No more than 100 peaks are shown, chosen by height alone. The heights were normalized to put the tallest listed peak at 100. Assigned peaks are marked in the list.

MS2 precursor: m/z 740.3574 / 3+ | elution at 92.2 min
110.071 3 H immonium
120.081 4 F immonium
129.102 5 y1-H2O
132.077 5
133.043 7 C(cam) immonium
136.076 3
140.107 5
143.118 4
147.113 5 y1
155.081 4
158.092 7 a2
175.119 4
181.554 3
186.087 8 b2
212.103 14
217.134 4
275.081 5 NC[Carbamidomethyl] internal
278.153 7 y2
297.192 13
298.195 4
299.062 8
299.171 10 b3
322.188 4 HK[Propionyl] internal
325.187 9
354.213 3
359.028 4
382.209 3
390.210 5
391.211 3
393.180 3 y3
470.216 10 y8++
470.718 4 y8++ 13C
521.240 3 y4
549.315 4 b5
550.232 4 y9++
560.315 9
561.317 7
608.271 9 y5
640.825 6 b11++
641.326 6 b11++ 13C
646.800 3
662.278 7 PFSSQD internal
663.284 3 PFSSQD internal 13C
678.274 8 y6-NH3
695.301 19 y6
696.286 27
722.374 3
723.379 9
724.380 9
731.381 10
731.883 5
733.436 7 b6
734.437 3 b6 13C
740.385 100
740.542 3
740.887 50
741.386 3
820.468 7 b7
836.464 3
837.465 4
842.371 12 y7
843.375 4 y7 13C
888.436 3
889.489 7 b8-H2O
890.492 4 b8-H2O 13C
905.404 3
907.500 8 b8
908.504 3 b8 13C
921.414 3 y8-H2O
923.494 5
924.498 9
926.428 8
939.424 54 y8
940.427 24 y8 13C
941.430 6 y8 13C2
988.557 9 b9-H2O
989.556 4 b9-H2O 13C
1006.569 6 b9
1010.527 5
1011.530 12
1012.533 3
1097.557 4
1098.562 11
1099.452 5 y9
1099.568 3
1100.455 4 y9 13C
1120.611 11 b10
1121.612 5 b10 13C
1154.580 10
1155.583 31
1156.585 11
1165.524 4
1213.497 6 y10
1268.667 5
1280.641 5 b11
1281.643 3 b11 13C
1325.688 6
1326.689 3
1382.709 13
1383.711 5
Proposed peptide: NALIHK[Propionyl]SSVNC[Carbamidomethyl]PFSSQDMK
Est. probability: 90%
Not ruled out: none
Mods: propionylation on K6 and carbamidomethylation on C11 | Molecular formula: C94H151N27O31S2 | Calculated monoisotopic mass: 2218.0511 Da | Precursor error: -0.3 ppm | Share of listed intensity explained: 41% | Cleavages seen: 16 of 18 | Protein: ATP-dependent RNA helicase A (DHX9, Q08211) | Taxon: Homo sapiens

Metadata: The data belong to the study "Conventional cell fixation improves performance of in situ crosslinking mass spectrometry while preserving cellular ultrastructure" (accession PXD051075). The study's record names Escherichia coli and Homo sapiens. The sample: strain: A549; material: cells; treatment: 4% formaldehyde fixation; dose: 1 mM labeling reagent; time: 30 min labeling; medium: Ham's F-12K with 10% FBS. Peptides were produced with trypsin as the protease. The instrument was Orbitrap Eclipse, and the fragmentation method was HCD.